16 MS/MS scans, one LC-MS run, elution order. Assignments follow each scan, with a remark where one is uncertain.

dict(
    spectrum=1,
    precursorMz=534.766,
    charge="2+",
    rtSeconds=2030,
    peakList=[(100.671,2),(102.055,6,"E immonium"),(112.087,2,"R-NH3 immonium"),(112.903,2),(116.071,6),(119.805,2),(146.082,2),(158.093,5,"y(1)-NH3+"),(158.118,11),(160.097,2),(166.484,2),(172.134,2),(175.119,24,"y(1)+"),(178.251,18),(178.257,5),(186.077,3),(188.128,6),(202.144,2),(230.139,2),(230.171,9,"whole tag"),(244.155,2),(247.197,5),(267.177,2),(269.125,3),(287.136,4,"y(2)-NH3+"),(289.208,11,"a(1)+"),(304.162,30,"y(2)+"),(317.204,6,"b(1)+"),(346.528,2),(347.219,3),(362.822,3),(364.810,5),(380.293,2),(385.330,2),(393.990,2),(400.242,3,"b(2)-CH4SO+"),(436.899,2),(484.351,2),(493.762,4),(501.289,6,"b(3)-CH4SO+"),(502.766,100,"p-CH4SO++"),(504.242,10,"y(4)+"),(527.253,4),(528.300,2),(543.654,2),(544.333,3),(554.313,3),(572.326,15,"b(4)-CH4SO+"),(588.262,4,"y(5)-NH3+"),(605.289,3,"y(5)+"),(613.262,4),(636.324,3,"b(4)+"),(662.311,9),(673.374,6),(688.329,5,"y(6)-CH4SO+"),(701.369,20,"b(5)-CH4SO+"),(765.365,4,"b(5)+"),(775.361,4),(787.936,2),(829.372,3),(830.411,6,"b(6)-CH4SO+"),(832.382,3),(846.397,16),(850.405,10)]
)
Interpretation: (+229.16)-SM(+15.99)TAEER (0.99)
Share of listed intensity explained: 61%
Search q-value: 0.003
Taxon: Desulfitobacterium hafniense
Termini: one end was not made by the enzyme

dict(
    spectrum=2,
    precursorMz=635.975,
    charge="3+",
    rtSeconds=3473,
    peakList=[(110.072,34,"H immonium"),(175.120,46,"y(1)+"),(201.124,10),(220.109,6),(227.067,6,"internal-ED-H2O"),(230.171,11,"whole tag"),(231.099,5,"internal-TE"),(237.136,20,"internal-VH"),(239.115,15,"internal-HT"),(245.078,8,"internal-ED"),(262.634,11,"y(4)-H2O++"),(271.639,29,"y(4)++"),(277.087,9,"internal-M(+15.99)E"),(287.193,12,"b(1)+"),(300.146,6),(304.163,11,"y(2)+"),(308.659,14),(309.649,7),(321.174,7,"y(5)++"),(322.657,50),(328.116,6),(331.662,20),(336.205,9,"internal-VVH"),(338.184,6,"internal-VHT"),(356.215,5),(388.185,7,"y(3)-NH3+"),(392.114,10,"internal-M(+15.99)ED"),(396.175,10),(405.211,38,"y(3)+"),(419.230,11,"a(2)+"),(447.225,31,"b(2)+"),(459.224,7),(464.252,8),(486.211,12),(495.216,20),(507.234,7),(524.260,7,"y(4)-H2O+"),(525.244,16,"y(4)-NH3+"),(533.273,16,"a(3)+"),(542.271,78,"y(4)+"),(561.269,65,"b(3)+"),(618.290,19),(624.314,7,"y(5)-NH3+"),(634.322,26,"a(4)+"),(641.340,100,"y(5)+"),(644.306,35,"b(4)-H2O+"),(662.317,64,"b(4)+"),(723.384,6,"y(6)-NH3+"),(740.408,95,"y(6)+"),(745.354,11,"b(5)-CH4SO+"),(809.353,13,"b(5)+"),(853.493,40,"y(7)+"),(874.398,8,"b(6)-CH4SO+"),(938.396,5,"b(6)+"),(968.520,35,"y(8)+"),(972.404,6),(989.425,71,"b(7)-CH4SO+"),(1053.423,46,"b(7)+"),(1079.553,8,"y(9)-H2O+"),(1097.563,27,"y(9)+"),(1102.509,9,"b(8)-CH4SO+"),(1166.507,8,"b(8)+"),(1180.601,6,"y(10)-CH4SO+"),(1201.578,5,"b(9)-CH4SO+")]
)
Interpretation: (+229.16)-GC(+57.02)NTM(+15.99)EDIVVHTER (0.99)
Share of listed intensity explained: 84%
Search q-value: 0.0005
Taxon: Desulfitobacterium hafniense
Termini: one end was not made by the enzyme

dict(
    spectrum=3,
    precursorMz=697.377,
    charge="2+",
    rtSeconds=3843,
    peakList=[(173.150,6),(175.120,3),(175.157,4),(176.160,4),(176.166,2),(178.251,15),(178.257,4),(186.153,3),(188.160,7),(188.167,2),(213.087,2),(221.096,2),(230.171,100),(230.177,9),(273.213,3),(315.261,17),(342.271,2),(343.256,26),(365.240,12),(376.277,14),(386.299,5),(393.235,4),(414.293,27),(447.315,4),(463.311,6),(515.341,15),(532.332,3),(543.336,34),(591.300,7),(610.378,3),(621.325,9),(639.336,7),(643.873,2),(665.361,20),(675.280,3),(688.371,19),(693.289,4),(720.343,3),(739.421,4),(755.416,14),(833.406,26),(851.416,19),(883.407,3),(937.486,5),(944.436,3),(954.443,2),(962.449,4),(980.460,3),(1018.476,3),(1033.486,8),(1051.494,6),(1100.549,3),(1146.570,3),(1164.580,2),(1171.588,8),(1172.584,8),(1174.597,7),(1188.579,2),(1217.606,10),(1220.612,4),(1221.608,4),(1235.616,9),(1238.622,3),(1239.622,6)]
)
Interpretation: unassigned

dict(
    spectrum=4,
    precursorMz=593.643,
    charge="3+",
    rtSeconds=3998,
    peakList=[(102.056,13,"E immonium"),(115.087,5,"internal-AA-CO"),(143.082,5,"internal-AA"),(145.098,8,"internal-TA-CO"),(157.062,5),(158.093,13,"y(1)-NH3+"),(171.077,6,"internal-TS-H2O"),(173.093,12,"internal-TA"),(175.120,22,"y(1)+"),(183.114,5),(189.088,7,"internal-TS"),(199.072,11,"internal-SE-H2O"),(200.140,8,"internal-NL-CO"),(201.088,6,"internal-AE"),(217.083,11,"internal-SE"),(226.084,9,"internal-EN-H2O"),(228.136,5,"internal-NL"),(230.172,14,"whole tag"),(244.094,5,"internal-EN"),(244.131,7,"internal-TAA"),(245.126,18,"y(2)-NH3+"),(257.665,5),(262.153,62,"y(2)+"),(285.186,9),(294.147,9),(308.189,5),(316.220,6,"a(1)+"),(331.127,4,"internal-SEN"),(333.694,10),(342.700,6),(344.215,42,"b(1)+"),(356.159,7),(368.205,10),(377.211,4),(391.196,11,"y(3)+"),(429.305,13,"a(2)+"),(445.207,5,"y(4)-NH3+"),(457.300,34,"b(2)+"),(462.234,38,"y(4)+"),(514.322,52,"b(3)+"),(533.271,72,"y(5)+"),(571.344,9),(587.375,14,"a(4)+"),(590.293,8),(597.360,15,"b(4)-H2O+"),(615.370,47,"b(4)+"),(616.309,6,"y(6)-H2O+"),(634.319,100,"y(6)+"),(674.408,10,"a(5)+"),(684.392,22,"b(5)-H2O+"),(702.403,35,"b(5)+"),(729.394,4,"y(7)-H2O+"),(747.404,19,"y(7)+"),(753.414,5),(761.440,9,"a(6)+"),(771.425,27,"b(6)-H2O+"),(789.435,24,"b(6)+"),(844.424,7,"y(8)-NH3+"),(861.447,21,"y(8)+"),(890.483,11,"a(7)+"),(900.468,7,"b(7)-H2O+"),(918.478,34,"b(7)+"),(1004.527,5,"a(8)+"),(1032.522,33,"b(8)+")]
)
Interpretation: (+229.16)-NLGTSSENLTAAESR (0.99)
Share of listed intensity explained: 91%
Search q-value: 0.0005
Taxon: Desulfitobacterium hafniense
Termini: one end was not made by the enzyme

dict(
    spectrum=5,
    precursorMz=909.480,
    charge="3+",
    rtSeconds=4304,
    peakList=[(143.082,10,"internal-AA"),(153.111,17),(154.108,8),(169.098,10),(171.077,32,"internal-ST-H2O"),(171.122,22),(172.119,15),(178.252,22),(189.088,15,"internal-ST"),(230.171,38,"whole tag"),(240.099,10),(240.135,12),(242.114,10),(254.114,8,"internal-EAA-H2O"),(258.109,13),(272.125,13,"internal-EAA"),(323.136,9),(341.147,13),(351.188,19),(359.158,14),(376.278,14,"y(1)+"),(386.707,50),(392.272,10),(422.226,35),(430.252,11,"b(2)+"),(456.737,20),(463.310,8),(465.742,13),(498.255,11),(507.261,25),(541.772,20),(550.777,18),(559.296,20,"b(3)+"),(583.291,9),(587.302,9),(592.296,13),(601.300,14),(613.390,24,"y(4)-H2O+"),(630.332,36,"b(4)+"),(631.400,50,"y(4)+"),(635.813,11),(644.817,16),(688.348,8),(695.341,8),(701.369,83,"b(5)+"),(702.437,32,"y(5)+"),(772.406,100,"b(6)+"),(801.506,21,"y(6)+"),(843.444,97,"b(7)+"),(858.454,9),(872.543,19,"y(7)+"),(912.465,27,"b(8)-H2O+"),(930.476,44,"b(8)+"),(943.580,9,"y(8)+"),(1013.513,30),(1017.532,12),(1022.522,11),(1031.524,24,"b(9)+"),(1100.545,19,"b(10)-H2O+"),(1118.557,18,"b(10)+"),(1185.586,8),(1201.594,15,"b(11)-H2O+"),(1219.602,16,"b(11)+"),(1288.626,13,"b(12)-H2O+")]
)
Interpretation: (+229.16)-AEEAAAASTSTSTSTSTAAVAP(+15.99)AAK(+229.16) (0.40); else something unlisted (0.60)

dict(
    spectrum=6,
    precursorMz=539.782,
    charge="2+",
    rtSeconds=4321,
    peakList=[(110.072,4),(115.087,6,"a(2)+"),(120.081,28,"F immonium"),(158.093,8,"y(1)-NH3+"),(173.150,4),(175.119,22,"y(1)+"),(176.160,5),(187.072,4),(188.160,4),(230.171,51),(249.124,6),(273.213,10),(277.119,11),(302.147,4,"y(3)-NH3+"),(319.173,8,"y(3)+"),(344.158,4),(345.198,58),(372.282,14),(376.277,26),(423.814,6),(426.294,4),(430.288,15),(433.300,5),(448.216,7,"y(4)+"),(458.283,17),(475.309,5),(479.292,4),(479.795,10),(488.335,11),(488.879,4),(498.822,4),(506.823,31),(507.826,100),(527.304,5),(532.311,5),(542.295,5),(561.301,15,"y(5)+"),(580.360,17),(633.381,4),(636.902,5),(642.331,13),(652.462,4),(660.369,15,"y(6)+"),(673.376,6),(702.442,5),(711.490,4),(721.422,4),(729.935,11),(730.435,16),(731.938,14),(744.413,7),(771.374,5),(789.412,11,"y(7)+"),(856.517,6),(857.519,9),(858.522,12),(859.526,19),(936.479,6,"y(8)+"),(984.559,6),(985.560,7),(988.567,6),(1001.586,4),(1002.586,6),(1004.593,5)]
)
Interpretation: AAFEVLESGR (0.99)
Share of listed intensity explained: 17%
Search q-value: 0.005
Taxon: Desulfitobacterium hafniense

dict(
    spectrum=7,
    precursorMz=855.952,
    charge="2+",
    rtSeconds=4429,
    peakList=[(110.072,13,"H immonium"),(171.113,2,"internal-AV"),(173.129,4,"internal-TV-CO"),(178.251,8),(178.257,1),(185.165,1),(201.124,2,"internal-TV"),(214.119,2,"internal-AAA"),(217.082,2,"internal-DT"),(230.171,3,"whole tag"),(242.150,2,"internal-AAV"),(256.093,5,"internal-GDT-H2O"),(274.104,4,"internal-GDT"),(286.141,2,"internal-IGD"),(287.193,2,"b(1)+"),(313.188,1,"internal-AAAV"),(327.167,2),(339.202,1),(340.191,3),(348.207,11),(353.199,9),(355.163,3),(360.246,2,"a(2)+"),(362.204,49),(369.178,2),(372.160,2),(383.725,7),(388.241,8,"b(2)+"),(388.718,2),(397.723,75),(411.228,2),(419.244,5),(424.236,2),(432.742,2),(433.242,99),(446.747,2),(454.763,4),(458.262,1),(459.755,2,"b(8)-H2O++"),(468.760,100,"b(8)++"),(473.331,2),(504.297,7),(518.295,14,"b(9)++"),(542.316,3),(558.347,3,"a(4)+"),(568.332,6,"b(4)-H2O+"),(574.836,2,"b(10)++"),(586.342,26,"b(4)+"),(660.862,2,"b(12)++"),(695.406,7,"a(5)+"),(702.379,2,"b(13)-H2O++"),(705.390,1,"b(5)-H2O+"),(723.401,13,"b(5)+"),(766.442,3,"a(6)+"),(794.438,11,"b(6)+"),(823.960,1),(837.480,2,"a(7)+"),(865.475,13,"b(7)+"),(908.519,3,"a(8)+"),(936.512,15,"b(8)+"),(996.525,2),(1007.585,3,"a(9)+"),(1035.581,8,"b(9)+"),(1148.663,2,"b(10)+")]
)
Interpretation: (+229.16)-GTPTHAAAVIGDTVGD (0.99)
Share of listed intensity explained: 48%
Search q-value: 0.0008
Taxon: Desulfitobacterium hafniense
Termini: one end was not made by the enzyme

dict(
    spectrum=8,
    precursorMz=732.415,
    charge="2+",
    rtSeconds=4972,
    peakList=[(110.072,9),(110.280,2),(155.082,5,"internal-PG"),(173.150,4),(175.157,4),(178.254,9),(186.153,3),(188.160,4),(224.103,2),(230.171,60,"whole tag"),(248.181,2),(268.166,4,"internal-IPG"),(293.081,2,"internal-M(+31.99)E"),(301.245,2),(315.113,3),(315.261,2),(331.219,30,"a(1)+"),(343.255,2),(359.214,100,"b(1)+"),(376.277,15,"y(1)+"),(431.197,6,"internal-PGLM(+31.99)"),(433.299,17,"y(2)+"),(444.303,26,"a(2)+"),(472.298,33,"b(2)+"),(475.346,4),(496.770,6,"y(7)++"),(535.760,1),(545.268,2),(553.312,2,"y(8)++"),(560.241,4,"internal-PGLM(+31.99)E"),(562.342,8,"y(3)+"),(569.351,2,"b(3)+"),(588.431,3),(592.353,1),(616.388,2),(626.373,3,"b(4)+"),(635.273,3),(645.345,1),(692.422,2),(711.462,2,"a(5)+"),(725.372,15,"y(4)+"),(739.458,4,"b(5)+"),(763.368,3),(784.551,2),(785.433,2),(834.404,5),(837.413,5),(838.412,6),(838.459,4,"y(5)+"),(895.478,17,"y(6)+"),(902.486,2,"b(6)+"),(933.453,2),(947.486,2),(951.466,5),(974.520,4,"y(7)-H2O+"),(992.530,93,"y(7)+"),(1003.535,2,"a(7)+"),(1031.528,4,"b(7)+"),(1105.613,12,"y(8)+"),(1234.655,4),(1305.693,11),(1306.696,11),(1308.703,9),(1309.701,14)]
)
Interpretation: (+229.16)-EIPGLM(+31.99)EGK(+229.16) (0.90)
Share of listed intensity explained: 77%
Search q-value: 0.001
Taxon: Desulfitobacterium hafniense

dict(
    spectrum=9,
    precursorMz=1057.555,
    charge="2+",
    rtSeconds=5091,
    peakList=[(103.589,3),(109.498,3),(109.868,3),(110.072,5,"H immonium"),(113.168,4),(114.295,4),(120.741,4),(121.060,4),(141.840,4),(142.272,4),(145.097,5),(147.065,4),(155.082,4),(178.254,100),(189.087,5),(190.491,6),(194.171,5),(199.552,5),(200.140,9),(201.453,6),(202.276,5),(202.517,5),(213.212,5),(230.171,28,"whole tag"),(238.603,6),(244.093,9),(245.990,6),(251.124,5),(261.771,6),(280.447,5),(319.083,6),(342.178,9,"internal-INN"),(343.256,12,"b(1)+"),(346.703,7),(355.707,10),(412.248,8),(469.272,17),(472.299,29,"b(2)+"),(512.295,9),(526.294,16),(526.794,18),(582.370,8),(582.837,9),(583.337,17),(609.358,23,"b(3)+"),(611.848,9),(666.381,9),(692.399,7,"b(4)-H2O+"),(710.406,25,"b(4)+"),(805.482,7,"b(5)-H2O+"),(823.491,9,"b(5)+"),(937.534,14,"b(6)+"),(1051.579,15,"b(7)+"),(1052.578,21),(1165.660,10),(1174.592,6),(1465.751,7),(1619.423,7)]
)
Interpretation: (+229.16)-LEHTINNLGTSSENLTAA (0.90)
Share of listed intensity explained: 30%
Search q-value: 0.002
Taxon: Desulfitobacterium hafniense
Termini: one end was not made by the enzyme

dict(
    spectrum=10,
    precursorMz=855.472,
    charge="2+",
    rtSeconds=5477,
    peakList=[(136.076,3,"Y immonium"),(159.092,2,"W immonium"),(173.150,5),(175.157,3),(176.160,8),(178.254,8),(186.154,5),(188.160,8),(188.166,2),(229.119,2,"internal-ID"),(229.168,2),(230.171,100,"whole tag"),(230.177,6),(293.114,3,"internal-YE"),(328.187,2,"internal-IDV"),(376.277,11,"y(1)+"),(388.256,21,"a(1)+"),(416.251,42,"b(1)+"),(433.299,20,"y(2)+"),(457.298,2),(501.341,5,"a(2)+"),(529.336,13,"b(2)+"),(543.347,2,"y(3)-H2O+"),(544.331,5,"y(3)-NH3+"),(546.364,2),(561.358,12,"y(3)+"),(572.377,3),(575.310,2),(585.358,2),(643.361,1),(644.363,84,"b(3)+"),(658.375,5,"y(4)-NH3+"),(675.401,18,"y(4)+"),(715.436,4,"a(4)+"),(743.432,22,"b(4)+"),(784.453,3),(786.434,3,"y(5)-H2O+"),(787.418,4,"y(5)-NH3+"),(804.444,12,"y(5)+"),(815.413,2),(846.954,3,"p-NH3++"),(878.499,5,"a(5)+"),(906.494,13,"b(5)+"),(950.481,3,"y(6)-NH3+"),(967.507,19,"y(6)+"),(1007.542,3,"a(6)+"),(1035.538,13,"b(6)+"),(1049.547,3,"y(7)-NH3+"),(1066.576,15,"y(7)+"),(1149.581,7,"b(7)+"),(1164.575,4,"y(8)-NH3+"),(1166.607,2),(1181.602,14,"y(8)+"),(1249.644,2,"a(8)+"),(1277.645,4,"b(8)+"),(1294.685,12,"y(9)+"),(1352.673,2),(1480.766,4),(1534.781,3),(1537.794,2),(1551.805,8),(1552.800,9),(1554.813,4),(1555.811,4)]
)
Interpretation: (+229.16)-WIDVYENQGK(+229.16) (0.99)
Share of listed intensity explained: 83%
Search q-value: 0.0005
Taxon: Desulfitobacterium hafniense
Termini: one end was not made by the enzyme

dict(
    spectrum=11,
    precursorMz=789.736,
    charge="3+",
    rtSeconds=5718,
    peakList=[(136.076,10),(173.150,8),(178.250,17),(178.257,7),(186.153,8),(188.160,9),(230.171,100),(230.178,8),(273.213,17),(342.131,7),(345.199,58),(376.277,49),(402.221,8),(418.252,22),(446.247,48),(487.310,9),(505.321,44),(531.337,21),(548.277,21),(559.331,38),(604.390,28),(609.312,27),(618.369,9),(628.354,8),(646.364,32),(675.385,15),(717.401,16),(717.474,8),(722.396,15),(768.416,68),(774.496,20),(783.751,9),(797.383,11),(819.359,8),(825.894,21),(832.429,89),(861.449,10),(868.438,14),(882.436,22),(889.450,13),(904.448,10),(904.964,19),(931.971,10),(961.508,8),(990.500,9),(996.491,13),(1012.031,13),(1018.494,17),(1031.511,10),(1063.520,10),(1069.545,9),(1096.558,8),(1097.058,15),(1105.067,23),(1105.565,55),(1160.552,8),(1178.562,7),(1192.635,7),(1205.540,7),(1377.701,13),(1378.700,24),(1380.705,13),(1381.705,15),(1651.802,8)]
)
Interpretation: unidentified

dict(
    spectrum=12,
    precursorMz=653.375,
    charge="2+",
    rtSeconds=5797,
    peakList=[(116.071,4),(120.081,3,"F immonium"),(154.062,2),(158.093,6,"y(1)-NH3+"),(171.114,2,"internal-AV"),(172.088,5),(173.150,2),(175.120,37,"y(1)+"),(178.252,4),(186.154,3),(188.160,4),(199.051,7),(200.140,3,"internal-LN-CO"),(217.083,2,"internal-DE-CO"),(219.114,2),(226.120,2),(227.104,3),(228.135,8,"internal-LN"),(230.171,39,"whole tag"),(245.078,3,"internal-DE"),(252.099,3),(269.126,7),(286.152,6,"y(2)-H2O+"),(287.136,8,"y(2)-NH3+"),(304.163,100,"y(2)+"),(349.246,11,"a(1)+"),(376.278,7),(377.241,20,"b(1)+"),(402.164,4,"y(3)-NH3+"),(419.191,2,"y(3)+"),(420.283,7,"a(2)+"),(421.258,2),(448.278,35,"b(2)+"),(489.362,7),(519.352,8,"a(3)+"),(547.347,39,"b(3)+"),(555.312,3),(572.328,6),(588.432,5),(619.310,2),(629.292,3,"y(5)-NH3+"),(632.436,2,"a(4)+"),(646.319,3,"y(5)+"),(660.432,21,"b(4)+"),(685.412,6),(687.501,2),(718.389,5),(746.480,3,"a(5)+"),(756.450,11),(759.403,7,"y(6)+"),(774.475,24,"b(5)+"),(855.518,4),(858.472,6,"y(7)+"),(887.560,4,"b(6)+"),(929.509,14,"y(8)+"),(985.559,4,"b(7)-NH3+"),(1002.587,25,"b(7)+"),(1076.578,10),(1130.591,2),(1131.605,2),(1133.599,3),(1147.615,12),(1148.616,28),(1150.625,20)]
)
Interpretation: (+229.16)-FAVLNLDER (0.99)
Share of listed intensity explained: 71%
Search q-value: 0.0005
Taxon: Desulfitobacterium hafniense
Termini: one end was not made by the enzyme

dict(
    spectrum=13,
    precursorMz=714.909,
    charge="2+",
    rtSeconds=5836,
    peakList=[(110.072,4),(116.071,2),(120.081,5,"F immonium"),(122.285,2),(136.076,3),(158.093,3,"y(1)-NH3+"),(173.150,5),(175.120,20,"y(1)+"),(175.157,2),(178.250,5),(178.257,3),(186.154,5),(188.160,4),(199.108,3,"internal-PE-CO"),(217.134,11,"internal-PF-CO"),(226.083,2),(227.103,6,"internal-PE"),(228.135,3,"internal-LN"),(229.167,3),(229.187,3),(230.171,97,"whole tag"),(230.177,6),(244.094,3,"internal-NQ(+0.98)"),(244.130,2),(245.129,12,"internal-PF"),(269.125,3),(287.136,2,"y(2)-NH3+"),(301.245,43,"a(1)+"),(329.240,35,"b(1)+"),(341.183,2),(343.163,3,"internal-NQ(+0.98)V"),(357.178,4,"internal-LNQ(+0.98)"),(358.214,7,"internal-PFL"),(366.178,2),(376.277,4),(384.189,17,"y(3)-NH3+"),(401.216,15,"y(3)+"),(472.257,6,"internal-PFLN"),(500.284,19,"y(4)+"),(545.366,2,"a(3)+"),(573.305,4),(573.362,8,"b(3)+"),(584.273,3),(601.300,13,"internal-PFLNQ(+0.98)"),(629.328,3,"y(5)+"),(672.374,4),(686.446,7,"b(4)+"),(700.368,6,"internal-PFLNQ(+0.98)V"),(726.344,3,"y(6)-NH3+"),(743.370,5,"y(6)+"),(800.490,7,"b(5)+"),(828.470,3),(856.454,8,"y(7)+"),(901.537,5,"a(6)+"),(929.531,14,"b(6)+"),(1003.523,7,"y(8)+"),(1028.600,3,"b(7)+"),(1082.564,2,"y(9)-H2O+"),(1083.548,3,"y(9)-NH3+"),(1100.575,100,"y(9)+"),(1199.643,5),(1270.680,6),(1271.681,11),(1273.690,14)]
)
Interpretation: (+229.16)-VPFLNQ(+0.98)VPER (0.99)
Share of listed intensity explained: 82%
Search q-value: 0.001
Taxon: Desulfitobacterium hafniense

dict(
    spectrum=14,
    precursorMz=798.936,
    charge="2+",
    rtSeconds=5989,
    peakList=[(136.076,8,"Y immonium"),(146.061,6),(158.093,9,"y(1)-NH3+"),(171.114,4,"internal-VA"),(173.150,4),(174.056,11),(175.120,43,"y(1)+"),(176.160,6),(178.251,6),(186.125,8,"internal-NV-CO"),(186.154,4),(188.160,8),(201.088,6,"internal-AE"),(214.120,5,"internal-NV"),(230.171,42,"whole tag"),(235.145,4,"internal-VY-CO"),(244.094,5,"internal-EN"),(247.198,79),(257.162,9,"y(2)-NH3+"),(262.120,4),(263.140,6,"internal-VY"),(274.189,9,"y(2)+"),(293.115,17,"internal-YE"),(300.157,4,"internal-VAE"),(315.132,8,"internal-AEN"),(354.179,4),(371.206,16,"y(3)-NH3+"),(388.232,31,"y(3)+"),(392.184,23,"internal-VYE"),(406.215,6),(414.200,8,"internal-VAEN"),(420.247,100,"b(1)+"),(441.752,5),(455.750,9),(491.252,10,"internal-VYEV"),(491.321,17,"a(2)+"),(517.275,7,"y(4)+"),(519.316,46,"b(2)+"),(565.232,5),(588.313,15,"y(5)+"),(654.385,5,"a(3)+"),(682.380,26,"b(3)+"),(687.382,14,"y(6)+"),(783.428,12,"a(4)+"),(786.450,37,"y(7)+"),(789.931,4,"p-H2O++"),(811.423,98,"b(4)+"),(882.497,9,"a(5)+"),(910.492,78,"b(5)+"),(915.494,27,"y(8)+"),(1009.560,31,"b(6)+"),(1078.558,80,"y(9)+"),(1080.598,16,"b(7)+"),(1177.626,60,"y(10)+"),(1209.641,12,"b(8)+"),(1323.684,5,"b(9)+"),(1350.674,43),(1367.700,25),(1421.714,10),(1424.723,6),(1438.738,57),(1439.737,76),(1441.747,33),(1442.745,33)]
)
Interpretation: (+229.16)-W(+3.99)VYEVVAENVR (0.90)
Share of listed intensity explained: 69%
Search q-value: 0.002
Taxon: Desulfitobacterium hafniense

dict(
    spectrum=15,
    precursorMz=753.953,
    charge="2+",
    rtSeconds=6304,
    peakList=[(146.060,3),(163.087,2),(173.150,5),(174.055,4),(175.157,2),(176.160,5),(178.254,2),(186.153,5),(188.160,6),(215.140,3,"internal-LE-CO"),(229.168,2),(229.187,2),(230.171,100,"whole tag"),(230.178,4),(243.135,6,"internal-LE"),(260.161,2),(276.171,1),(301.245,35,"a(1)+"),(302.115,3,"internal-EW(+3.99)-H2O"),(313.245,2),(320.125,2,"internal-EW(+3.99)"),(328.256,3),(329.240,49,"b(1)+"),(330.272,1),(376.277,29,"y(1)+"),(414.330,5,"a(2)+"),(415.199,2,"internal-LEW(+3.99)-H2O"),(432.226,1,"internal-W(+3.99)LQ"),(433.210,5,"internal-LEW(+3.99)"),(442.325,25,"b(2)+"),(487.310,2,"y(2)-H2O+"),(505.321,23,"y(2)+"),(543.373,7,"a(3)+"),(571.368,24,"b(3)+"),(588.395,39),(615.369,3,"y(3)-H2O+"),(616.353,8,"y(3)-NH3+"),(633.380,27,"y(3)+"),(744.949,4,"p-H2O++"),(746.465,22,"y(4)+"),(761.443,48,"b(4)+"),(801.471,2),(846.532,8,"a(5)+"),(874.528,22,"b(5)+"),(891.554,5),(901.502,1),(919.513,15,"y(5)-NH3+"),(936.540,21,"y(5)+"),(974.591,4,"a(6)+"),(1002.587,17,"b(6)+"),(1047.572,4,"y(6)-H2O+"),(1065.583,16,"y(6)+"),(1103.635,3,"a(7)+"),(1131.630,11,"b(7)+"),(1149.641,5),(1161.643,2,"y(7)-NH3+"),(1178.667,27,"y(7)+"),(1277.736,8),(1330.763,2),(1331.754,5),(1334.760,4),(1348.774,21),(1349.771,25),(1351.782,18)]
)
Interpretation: (+229.16)-VLEW(+3.99)LQEK(+229.16) (0.90)
Share of listed intensity explained: 76%
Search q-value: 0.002
Taxon: Desulfitobacterium hafniense

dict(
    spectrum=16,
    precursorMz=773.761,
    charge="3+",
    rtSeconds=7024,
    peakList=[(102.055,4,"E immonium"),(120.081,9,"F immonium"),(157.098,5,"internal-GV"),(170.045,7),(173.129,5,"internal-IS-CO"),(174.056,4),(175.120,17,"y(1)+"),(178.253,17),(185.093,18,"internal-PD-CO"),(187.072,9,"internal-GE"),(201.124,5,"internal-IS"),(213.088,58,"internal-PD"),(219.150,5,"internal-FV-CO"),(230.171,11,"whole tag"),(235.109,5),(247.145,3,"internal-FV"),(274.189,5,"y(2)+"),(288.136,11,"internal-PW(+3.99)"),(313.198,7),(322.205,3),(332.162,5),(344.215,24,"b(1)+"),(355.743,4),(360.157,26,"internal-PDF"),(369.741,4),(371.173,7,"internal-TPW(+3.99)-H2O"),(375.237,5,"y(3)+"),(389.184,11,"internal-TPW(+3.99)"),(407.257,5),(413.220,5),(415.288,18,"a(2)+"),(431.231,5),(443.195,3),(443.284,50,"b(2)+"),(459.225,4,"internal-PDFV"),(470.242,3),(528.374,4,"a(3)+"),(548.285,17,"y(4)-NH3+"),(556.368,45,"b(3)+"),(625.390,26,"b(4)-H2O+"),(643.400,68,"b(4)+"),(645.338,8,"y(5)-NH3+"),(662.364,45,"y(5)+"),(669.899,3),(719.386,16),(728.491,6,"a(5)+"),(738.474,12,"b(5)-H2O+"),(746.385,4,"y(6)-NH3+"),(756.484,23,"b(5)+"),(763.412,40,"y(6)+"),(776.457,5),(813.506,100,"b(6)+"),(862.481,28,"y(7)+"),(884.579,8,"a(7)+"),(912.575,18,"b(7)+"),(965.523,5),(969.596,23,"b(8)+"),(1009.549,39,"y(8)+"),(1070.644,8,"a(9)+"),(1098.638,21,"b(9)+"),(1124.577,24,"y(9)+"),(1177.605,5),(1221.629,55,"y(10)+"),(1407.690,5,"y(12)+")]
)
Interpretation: (+229.16)-NVISLGVGEPDFVTPW(+3.99)TVR (0.90)
Share of listed intensity explained: 89%
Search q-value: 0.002
Taxon: Desulfitobacterium hafniense

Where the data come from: The sample was obtained from Desulfitobacterium hafniense DCB-2. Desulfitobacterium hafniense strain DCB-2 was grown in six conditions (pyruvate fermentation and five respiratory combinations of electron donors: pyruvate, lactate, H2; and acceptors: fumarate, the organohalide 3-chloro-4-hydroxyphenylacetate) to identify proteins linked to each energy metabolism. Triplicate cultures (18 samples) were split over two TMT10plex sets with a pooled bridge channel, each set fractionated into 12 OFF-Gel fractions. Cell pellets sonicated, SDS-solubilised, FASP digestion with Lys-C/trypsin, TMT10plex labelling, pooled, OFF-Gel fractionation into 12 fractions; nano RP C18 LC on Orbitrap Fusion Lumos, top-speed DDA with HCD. The sample: strain: DCB-2; material: cells; extract: OFF-Gel peptide fraction; fraction: 02. enzyme=trypsin. The spectra come from Orbitrap Fusion Lumos, and fragmentation was by HCD.